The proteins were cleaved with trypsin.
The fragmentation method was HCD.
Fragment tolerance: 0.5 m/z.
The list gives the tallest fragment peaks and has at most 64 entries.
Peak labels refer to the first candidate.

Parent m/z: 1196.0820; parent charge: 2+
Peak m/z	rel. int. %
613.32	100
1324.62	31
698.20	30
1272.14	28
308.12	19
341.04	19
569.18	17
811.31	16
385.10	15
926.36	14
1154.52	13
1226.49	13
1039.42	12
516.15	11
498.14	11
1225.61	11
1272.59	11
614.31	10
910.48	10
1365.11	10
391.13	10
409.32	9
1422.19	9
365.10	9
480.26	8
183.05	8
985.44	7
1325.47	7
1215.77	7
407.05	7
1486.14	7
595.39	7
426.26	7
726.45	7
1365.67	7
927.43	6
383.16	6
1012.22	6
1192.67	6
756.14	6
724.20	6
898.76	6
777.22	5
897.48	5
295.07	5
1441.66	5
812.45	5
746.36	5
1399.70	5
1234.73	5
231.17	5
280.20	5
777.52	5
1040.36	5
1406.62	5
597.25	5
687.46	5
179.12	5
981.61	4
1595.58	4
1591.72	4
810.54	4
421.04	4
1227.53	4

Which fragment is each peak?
{"385.10": "b3", "480.26": "b4-H2O", "498.14": "b4", "516.15": "y5", "569.18": "b5", "595.39": "y6-H2O", "613.32": "y6", "614.31": "y6 isotope", "698.20": "b6", "726.45": "y7", "1226.49": "b11", "1227.53": "b11 isotope"}

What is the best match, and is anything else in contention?
SHC[Carbamidomethyl]IAEVDKDAVPENLPPLTAD 0.99

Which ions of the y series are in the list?
y5, y6 and y7.